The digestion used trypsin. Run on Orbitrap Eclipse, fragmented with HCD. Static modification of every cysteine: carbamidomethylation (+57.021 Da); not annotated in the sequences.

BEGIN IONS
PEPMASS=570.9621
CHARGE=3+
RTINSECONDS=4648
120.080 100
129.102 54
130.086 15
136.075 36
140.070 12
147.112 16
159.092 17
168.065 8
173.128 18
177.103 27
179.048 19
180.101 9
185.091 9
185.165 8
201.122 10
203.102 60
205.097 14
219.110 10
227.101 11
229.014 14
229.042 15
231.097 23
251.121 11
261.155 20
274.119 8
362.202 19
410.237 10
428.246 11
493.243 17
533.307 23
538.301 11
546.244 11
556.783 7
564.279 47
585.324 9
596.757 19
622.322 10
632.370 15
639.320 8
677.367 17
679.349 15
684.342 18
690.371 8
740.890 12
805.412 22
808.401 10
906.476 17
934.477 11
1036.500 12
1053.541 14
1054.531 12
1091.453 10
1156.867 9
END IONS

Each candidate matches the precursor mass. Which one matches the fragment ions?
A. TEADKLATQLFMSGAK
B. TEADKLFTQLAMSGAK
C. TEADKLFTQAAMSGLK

B, TEADKLFTQLAMSGAK.

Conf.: firm, 99%
Peaks accounted for: 120.080 = Imm-F, 203.102 = a2, 129.102 = y1-H2O, 564.279 = y6, 231.097 = b2, 805.412 = b7, 362.202 = y4, 906.476 = y9, 677.367 = y7, 493.243 = y5, 147.112 = y1, 130.086 = y1-NH3, 1053.541 = y10, 740.890 = y14++, 1036.500 = y10-NH3, 201.122 = y2-NH3